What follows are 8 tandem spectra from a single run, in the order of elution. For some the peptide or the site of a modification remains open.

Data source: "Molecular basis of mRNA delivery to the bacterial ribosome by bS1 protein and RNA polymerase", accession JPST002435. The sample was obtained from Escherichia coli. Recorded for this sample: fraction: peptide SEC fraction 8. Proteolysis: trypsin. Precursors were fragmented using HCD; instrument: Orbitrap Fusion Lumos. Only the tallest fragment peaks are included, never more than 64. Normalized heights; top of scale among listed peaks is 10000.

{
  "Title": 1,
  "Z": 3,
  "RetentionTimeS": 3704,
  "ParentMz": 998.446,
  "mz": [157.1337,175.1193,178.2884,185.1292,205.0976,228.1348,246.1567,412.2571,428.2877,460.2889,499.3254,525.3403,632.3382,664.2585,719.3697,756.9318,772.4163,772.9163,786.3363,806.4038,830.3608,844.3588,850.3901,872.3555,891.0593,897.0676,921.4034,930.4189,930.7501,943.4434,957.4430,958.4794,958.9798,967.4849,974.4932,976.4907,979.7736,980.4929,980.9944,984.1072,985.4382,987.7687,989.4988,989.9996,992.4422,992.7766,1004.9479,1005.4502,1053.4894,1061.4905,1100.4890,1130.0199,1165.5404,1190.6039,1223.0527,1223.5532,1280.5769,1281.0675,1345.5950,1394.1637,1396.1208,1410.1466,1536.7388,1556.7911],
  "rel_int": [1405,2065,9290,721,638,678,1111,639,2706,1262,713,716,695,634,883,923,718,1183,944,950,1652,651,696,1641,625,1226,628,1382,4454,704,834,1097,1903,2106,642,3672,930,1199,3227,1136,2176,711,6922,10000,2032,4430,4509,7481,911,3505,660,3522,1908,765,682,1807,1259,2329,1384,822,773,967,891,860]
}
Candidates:
1) GFTQDDAHIFC[Carbamidomethyl]TEEQIRDEVN[Ammonia-loss]GC[Carbamidomethyl]IR: 25%
2) GFTQDDAHIFC[Carbamidomethyl]TEEQ[Ammonia-loss]IRDEVNGC[Carbamidomethyl]IR: 5%
The fragments leave the site open.
Labelled peaks, assuming the first: 175.1193 -> y1 | 205.0976 -> b2 | 664.2585 -> b6 | 844.3588 -> a8 | 872.3555 -> b8 | 930.4189 -> y23^3 | 930.7501 -> y23^3 M+1 | 957.4430 -> a9 | 985.4382 -> b9 | 992.4422 -> prec-18^3 | 992.7766 -> prec-17^3 | 1004.9479 -> y16^2 | 1005.4502 -> y16^2 M+1 | 1061.4905 -> y17^2 | 1130.0199 -> y18^2 | 1165.5404 -> y19^2 | 1223.0527 -> y20^2 | 1223.5532 -> y20^2 M+1 | 1280.5769 -> y21^2 | 1281.0675 -> y21^2 M+1

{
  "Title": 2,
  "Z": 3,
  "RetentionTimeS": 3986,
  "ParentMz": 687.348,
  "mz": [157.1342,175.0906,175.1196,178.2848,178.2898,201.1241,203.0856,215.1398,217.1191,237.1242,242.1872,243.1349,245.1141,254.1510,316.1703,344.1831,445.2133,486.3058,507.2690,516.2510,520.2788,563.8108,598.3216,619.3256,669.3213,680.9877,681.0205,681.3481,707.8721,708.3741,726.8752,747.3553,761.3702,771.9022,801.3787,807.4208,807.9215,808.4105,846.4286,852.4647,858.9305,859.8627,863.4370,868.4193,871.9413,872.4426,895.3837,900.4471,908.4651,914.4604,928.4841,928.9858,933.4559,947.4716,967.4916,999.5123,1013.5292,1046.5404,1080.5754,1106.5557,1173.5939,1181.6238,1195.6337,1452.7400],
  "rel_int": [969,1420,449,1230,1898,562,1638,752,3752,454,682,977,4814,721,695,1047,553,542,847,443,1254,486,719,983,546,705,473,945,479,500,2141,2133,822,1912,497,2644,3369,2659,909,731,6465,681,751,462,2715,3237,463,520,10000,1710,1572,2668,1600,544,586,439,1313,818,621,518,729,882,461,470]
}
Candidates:
1) TE[Methyl]VTYGDVTLDFGKPFEK: 90%
Modified residues: methylation on E2
Matched intensity: 43%
From protein: Lysine--tRNA ligase (lysS, Q8XD57)
Labelled peaks: 201.1241 -> int(VT) | 215.1398 -> int(TL) | 217.1191 -> a2 | 243.1349 -> int(E[Methyl]V) | 245.1141 -> b2 | 344.1831 -> b3 | 520.2788 -> y4 | 681.3481 -> prec-18^3 | 726.8752 -> y13^2 | 808.4105 -> y14^2 | 852.4647 -> y7 | 858.9305 -> y15^2 | 908.4651 -> y16^2 | 967.4916 -> y8 | 1080.5754 -> y9 | 1181.6238 -> y10 | 1452.7400 -> y13

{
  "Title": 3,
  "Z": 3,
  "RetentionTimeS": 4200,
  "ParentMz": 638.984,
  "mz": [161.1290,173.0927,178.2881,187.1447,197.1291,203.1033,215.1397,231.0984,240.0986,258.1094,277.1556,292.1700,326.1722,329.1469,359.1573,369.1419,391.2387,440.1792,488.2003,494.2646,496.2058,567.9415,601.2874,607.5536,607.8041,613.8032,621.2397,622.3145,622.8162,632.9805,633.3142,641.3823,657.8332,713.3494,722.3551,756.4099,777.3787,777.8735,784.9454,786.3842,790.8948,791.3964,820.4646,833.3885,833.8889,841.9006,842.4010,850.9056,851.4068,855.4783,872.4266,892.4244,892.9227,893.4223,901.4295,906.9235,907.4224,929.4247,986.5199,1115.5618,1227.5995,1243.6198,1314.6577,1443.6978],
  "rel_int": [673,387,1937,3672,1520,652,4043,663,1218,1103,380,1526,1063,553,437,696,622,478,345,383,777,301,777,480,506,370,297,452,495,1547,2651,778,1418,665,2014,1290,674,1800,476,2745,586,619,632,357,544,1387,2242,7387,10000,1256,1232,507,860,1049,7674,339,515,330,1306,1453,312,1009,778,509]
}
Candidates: unidentified

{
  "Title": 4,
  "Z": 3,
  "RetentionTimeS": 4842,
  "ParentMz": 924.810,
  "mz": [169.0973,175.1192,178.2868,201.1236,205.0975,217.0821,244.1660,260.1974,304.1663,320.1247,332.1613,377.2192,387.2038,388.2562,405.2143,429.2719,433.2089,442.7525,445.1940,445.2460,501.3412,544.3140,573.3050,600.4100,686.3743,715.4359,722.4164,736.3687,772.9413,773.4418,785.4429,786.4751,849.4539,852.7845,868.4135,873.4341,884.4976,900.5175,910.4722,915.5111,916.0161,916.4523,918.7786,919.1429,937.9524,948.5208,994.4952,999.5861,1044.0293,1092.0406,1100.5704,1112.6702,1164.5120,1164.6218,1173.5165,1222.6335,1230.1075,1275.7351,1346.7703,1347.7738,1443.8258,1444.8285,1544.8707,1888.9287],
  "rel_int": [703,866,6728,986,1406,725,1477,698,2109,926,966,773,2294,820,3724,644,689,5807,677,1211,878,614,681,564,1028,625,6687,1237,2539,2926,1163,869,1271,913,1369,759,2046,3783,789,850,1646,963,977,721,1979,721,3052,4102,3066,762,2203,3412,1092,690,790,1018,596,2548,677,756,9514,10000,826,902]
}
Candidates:
1) TDLDKLVIEMETNGTIDPE[Methyl]EAIRR: 15%
2) TDLDKLVIEMETNGTIDPEE[Methyl]AIRR: 15%
3) TDLDKLVIEMETNGTIDPEEAIR[Methyl]R: 10%
The fragments leave the site open.
Labelled peaks, assuming the first: 175.1192 -> y1 | 217.0821 -> b2 | 442.7525 -> y7^2 | 445.1940 -> b4 | 686.3743 -> b6 | 785.4429 -> b7 | 852.7845 -> y22^3 | 873.4341 -> y15^2 | 884.4976 -> y7 | 919.1429 -> prec-17^3 | 937.9524 -> y16^2 | 994.4952 -> y17^2 | 1044.0293 -> y18^2 | 1100.5704 -> y19^2 | 1164.6218 -> y20^2 | 1888.9287 -> b17

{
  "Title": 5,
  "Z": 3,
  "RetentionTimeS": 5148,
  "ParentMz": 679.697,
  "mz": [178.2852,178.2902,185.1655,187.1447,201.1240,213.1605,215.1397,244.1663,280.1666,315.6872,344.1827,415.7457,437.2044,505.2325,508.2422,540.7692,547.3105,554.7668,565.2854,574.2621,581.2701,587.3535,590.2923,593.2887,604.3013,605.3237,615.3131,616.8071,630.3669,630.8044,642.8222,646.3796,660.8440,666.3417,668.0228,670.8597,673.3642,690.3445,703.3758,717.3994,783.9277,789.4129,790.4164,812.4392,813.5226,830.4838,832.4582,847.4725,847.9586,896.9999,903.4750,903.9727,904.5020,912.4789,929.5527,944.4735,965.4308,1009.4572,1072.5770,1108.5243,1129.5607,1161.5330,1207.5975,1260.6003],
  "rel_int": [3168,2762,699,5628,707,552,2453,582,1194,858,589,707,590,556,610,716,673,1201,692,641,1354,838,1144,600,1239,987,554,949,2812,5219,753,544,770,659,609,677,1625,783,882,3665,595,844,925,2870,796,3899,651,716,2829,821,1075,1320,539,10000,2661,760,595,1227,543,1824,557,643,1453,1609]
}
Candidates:
1) ENVTSIIGNGVVLSPAALMK + an aluminium ion in place of three protons (+23.958 Da) (site open): 40%
Labelled peaks: 315.6872 -> y6^2 | 415.7457 -> y8^2 | 630.3669 -> y6 | 717.3994 -> y7 | 830.4838 -> y8 | 929.5527 -> y9 | 1009.4572 -> b10 | 1108.5243 -> b11 | 1207.5975 -> b12

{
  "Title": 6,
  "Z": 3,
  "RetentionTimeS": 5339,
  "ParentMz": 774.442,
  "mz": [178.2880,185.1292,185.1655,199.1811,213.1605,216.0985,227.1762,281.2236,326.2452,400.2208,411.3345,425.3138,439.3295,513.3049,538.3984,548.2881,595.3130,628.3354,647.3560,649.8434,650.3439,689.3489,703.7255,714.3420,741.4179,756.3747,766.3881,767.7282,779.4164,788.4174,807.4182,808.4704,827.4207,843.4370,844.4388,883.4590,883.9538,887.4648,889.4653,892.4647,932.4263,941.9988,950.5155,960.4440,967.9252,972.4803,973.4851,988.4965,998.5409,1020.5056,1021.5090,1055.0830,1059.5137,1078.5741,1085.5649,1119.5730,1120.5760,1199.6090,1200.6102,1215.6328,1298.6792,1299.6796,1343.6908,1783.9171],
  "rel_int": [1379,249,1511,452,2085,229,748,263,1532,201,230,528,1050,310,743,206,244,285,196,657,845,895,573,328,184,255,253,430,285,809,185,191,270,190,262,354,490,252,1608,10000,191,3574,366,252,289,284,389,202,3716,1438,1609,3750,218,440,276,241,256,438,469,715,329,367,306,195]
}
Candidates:
1) VLIIVPETLQHQW[Trp->Kynurenin]LVEMLR: 85%
Modified residues: oxidation to kynurenine on W13
Matched intensity: 65%
From protein: RNA polymerase-associated protein RapA (rapA, P60241)
Labelled peaks: 185.1655 -> a2 | 199.1811 -> int(LI-28) | 213.1605 -> b2 | 227.1762 -> int(LI) | 326.2452 -> b3 | 411.3345 -> a4 | 439.3295 -> b4 | 538.3984 -> b5 | 548.2881 -> y4 | 647.3560 -> y5 | 703.7255 -> y17^3 | 741.4179 -> y18^3 | 779.4164 -> y12^2 | 883.4590 -> y14-18^2 | 883.9538 -> y14-17^2 | 892.4647 -> y14^2 | 941.9988 -> y15^2 | 950.5155 -> y7 | 998.5409 -> y16^2 | 1055.0830 -> y17^2 | 1078.5741 -> y8 | 1215.6328 -> y9 | 1343.6908 -> y10 | 1783.9171 -> y14

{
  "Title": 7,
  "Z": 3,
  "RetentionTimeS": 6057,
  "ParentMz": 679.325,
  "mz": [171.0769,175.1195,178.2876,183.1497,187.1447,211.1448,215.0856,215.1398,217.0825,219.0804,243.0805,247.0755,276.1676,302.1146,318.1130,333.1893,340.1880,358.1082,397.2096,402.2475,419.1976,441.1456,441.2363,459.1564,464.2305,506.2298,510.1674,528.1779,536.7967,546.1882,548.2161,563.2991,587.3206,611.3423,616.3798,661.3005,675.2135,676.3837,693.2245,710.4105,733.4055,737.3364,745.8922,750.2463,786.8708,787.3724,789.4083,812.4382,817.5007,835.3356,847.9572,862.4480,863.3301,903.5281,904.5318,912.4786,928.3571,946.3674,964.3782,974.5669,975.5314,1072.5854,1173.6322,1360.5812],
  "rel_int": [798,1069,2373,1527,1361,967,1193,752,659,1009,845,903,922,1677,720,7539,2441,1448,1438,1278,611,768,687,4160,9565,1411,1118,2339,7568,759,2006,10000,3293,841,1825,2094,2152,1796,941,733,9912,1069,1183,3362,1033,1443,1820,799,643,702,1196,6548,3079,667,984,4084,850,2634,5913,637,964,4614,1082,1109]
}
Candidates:
1) C[Pyro-carbamidomethyl]VDTSM[Oxidation]GLTPLEGLVMGTR: 75%
Labelled peaks: 175.1195 -> y1 | 183.1497 -> int(PL-28) | 187.1447 -> int(LT-28) | 211.1448 -> int(PL) | 215.0856 -> a2 | 215.1398 -> int(LT) | 217.0825 -> int(DT) | 243.0805 -> b2 | 276.1676 -> y2 | 333.1893 -> y3 | 340.1880 -> int(PLE) | 358.1082 -> b3 | 397.2096 -> int(PLEG) | 419.1976 -> int(M[Oxidation]GLT) | 441.1456 -> b4-18 | 441.2363 -> int(TPLE) | 459.1564 -> b4 | 464.2305 -> y4 | 528.1779 -> b5-18 | 536.7967 -> y10^2 | 546.1882 -> b5 | 563.2991 -> y5 | 587.3206 -> y11^2 | 675.2135 -> b6-18 | 676.3837 -> y6 | 693.2245 -> b6 | 733.4055 -> y7 | 745.8922 -> y14^2 | 750.2463 -> b7 | 789.4083 -> y15^2 | 835.3356 -> a8 | 862.4480 -> y8 | 863.3301 -> b8 | 946.3674 -> b9-18 | 964.3782 -> b9 | 975.5314 -> y9 | 1072.5854 -> y10 | 1173.6322 -> y11 | 1360.5812 -> b13

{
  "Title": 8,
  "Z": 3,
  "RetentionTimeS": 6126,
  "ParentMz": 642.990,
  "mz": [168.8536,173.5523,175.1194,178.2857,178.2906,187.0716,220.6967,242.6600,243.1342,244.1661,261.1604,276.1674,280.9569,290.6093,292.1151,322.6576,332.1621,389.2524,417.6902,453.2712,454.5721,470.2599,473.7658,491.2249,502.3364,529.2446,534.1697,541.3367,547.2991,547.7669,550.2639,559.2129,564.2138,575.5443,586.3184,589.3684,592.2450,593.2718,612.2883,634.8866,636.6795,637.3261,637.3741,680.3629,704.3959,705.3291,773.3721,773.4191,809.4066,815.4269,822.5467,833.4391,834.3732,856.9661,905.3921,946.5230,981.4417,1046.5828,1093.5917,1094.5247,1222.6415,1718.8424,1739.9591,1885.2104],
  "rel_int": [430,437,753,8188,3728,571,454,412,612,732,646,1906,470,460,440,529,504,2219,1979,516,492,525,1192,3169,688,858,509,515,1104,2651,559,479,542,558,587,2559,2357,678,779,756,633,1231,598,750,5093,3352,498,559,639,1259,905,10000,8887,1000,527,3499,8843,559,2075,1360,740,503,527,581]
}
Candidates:
1) M[Oxidation]FD[Dehydrated]SLIEFIEDSLITR: 45%
2) M[Oxidation]FDS[Dehydrated]LIEFIEDSLITR: 40%
The fragments leave the site open.
From protein: Nucleoid occlusion factor SlmA (slmA, Q8X580)
Labelled peaks, assuming the first: 175.1194 -> y1 | 243.1342 -> int(IE) | 261.1604 -> int(FI) | 276.1674 -> y2 | 389.2524 -> y3 | 473.7658 -> y8^2 | 502.3364 -> y4 | 547.2991 -> y9^2 | 589.3684 -> y5 | 592.2450 -> b5 | 704.3959 -> y6 | 705.3291 -> b6 | 815.4269 -> y7-18 | 833.4391 -> y7 | 834.3732 -> b7 | 946.5230 -> y8 | 981.4417 -> b8 | 1093.5917 -> y9 | 1094.5247 -> b9 | 1222.6415 -> y10